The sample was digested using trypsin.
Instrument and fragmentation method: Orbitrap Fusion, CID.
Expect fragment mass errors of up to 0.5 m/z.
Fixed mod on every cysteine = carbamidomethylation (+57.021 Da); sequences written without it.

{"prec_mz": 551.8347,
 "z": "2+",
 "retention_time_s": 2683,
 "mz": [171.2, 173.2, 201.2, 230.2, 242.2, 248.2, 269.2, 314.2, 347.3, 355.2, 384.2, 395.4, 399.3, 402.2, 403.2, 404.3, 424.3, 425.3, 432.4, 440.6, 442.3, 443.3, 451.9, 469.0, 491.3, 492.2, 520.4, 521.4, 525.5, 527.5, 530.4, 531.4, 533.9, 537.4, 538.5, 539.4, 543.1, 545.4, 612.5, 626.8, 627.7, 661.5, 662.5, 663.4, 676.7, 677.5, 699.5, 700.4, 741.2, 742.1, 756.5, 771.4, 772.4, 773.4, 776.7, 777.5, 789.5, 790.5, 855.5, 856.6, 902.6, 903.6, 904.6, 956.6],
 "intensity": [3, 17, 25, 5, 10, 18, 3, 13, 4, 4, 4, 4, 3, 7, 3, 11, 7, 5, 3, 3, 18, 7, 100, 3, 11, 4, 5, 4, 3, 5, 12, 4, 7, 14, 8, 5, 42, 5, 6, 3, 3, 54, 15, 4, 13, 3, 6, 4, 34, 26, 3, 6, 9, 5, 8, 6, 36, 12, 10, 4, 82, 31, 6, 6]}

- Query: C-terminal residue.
  K, lysine.

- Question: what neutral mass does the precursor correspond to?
  In daltons, 1101.655, from (m/z − 1.00728) × 2.

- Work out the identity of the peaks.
  248.2	y2
347.3	y3
404.3	y4
491.3	y5
661.5	y7
789.5	y8
395.4	y8(2+)
902.6	y9
451.9	y9(2+)
201.2	b2
314.2	b3
442.3	b4
612.5	b6
699.5	b7
756.5	b8
855.5	b9
956.6	b10
230.2	y2-H2O
530.4	y6-H2O
771.4	y8-H2O
772.4	y8-NH3
424.3	b4-H2O
537.4	b5-H2O
173.2	a2
543.1	precursor-H2O(2+)
443.3	b4 M+1
492.2	y5 M+1
531.4	y6-H2O M+1
662.5	y7 M+1
773.4	y8-NH3 M+1
790.5	y8 M+1
856.6	b9 M+1
903.6	y9 M+1

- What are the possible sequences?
  TVLQLGSGVTK (confidence 0.99)

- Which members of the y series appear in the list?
  y2, y3, y4, y5, y7, y8 and y9.

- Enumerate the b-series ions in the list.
  b2, b3, b4, b6, b7, b8, b9 and b10.

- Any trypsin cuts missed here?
  No.